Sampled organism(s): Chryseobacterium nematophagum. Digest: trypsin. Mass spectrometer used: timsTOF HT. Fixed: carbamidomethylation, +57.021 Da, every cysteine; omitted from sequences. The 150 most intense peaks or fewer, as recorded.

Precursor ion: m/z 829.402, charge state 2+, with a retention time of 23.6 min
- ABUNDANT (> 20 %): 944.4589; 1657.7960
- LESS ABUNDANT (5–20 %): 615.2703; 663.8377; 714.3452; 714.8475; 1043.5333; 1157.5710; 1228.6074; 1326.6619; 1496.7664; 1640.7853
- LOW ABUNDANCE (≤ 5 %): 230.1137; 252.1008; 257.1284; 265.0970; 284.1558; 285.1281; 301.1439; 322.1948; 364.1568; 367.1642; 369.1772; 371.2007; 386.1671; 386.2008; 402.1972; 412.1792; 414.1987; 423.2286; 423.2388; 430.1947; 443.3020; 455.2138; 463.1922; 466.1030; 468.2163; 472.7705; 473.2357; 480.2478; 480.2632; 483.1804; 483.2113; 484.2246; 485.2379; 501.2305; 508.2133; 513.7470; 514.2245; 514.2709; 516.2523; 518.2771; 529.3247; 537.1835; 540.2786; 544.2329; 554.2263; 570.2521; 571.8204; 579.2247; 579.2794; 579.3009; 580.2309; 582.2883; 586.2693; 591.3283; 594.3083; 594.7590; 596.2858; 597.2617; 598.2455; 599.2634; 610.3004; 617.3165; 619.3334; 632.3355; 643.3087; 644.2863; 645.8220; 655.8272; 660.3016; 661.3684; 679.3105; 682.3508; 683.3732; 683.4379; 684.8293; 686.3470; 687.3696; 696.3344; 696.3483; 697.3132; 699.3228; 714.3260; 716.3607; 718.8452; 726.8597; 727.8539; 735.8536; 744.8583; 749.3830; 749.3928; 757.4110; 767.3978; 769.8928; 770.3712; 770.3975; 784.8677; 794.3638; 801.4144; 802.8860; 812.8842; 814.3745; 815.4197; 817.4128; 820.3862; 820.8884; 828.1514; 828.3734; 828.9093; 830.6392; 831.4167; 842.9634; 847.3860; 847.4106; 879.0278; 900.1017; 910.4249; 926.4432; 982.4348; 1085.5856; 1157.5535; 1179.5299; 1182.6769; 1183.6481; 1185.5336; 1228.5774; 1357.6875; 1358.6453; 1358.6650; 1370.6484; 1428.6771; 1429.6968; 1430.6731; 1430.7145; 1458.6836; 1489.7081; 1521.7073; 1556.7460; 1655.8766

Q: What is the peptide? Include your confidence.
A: TQAEANVPTEHGTFR - confident

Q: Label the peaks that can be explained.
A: precursor = 1657.7960 | y8 = 944.4589 | b7 = 714.3452 | y11 = 1228.6074 | y10 = 1157.5710 | b6 = 615.2703 | y9 = 1043.5333 | b6-NH3 = 598.2455 | b4 = 430.1947 | b7-NH3 = 697.3132 | y5 = 617.3165 | b5 = 501.2305 | precursor-NH3++ = 820.8884 | a7 = 686.3470 | b6-H2O = 597.2617 | b13-NH3++ = 660.3016 | y8-H2O = 926.4432 | b7-H2O = 696.3344 | y14 = 1556.7460 | a4 = 402.1972 | b2 = 230.1137 | a5 = 473.2357 | y14-NH3++ = 770.3712 | int. AEAN = 386.1671 | y13 = 1428.6771 | y4 = 480.2632 | int. EANV = 414.1987 | precursor-H2O++ = 820.3862 | y7 = 847.4106 | y9-NH3++ = 513.7470 | b8-NH3 = 794.3638 | b4-H2O = 412.1792 | y3 = 423.2388

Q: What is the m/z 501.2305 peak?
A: Peak at m/z 501.2305, assigned b5: the first 5 residues (TQAEA), charge 1+.

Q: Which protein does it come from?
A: GTP cyclohydrolase-2 (ribA, A0A3M7TB54), residues 4 to 18.

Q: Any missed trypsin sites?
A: There are none.